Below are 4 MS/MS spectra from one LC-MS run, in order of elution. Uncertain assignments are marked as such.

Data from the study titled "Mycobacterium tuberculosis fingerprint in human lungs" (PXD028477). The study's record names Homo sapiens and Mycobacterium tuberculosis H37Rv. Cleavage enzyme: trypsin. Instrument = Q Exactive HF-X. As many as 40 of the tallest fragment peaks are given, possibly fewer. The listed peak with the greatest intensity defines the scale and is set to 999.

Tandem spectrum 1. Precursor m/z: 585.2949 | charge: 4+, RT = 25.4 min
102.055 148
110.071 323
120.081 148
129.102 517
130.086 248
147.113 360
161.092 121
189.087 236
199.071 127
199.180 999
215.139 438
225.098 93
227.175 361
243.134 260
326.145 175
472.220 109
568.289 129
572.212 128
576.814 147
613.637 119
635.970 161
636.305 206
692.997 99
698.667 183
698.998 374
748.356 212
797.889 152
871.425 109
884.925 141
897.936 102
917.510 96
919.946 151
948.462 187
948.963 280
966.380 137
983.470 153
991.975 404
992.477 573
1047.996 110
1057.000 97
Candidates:
1. ILESGPFVSCVKKTSHM[+15.9949]DCIK, probability 0.85
2. ILESGPFVSCVKKTSH[+15.9949]MDCIK, probability 0.05
The doubt is over which residue is modified.
Peak labels for the leading candidate:
m/z 102.055: imm E
m/z 110.071: imm H
m/z 120.081: imm F
m/z 129.102: y1-18
m/z 130.086: y1-17
m/z 147.113: y1
m/z 161.092: TS-28 internal
m/z 189.087: TS internal
m/z 199.180: a2
m/z 215.139: LE-28 internal
m/z 225.098: SH internal
m/z 227.175: b2
m/z 243.134: LE internal
m/z 326.145: TSH internal
m/z 613.637: y16^3
m/z 748.356: y13^2
m/z 797.889: y14^2
m/z 871.425: y15^2
m/z 919.946: y16^2
m/z 948.462: y17^2
m/z 948.963: y17^2 M+1
m/z 983.470: y18-17^2
m/z 991.975: y18^2
m/z 992.477: y18^2 M+1

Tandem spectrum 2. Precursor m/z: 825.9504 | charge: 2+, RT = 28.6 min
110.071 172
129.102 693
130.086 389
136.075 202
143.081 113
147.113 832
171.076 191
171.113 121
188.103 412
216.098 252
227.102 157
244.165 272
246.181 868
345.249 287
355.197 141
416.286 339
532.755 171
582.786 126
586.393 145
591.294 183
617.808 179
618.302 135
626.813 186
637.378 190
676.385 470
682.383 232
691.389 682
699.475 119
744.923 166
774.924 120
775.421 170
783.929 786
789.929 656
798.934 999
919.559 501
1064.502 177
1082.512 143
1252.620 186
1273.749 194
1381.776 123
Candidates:
1. NTPEK[+162.0528]GYLAVAVVK, probability 0.30
2. none of these, probability 0.70
Peak labels:
m/z 129.102: y1-18
m/z 130.086: y1-17
m/z 136.075: imm Y
m/z 147.113: y1
m/z 188.103: a2
m/z 216.098: b2
m/z 246.181: y2
m/z 345.249: y3
m/z 416.286: y4
m/z 586.393: y6
m/z 699.475: y7
m/z 919.559: y9

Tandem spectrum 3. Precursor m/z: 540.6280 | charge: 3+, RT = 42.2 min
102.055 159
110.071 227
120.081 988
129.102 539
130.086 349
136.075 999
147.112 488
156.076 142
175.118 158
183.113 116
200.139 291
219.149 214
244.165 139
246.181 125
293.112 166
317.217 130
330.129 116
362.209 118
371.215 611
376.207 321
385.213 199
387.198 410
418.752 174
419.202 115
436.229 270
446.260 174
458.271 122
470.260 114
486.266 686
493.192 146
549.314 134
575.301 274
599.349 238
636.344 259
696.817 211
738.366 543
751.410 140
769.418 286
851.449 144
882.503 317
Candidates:
1. RTEVLT[-18.0106]SLYEEAVK, probability 0.55
2. RTEVLTS[-18.0106]LYEEAVK, probability 0.35
The doubt is over which residue is modified.
Peak labels for the leading candidate:
m/z 102.055: imm E
m/z 129.102: y1-18
m/z 130.086: y1-17
m/z 136.075: imm Y
m/z 147.112: y1
m/z 246.181: y2
m/z 293.112: YE internal
m/z 317.217: y3
m/z 330.129: EEA internal
m/z 376.207: b7-18^2
m/z 385.213: b7^2
m/z 387.198: b3
m/z 446.260: y4
m/z 458.271: a4
m/z 486.266: b4
m/z 493.192: YEEA internal
m/z 575.301: y5
m/z 599.349: b5
m/z 738.366: y6
m/z 751.410: b7-18
m/z 769.418: b7
m/z 851.449: y7
m/z 882.503: b8

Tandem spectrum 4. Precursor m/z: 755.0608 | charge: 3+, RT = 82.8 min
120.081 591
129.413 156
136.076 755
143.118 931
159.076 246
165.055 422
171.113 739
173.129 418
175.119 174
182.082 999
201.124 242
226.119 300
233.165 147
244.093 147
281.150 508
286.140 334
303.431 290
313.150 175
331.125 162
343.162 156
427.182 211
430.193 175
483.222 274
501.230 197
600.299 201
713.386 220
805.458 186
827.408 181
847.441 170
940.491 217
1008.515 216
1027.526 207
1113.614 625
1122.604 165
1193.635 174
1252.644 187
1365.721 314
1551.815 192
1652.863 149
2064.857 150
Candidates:
1. AVDQSVLLMRPEAELSAATVY, probability 0.90
Peak labels:
m/z 136.076: imm Y
m/z 143.118: a2
m/z 159.076: SA internal
m/z 171.113: b2
m/z 173.129: LS-28 internal
m/z 182.082: y1
m/z 201.124: LS internal
m/z 244.093: DQ internal
m/z 281.150: y2
m/z 286.140: b3
m/z 331.125: DQS internal
m/z 343.162: VDQ internal
m/z 427.182: PEAE internal
m/z 430.193: VDQS internal
m/z 483.222: b5-18
m/z 501.230: b5
m/z 600.299: b6
m/z 713.386: b7
m/z 940.491: b9-17
m/z 1113.614: b10
m/z 1193.635: b11-17
m/z 1652.863: b15